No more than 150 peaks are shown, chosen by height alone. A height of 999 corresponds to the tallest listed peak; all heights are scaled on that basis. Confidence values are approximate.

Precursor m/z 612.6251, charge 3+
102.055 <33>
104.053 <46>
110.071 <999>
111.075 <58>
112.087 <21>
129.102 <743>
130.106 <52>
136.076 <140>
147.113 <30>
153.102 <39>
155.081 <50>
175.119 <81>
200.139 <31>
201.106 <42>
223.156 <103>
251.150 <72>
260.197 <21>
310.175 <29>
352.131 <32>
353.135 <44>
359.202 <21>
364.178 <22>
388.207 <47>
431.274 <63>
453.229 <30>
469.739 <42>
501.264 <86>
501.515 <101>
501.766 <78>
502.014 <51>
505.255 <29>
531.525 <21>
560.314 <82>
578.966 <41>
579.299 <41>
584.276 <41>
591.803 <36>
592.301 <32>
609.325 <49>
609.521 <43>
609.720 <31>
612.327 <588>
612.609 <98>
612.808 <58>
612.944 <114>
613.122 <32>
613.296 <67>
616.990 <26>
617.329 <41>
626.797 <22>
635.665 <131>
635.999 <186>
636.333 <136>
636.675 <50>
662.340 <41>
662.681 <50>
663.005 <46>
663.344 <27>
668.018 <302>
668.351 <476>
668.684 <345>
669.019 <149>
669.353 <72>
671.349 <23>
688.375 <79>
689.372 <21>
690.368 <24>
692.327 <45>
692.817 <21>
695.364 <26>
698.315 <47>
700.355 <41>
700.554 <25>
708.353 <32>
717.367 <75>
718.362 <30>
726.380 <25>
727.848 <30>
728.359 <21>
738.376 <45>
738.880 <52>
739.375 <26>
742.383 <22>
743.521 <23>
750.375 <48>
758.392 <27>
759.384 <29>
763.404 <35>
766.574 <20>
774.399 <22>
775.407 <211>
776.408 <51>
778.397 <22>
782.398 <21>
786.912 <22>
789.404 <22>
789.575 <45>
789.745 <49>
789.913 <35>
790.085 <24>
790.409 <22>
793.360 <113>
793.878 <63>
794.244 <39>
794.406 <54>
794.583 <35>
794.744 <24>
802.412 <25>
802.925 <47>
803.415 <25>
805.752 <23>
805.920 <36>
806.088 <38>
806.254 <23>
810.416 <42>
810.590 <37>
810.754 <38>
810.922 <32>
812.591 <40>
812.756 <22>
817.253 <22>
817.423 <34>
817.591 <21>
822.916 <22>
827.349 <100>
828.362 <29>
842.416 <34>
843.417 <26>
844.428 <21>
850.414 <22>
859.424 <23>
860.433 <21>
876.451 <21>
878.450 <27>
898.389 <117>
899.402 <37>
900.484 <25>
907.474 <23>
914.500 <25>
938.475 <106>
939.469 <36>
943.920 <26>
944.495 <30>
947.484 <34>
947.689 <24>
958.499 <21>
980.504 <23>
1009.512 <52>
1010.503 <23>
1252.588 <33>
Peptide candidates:
* HIMAMGGEAYSQEGAKR	firm, 99%
Error: +4.4 ppm
From protein: NADH dehydrogenase (Quinone) (Amuc_1612, B2ULY8)
Order taken from the database: H1-I2, G14-K16
Ions assigned: 102.055 -> imm E, 104.053 -> imm M, 110.071 -> imm H, 111.075 -> imm H isotope, 112.087 -> imm R-NH3, 136.076 -> imm Y, 175.119 -> y(1), 223.156 -> a(2), 251.150 -> b(2), 364.178 -> b(3)-H2O, 388.207 -> y(7) 2+, 431.274 -> y(4), 453.229 -> b(4), 469.739 -> y(8) 2+, 505.255 -> y(9) 2+, 560.314 -> y(5), 584.276 -> b(5), 626.797 -> y(12) 2+, 671.349 -> y(6)-NH3, 688.375 -> y(6), 689.372 -> y(6) isotope, 692.327 -> y(13) 2+, 698.315 -> b(7), 727.848 -> y(14) 2+, 758.392 -> y(7)-NH3, 775.407 -> y(7), 776.408 -> y(7) isotope, 793.360 -> y(15) 2+, 827.349 -> b(8), 898.389 -> b(9), 938.475 -> y(8), 939.469 -> y(8) isotope, 1009.512 -> y(9), 1252.588 -> y(12)

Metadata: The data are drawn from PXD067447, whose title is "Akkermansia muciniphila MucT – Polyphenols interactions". The sample originates from Akkermansia muciniphila ATCC BAA-835. Protein cleavage by trypsin. Acquisition: HCD on Orbitrap Exploris 480.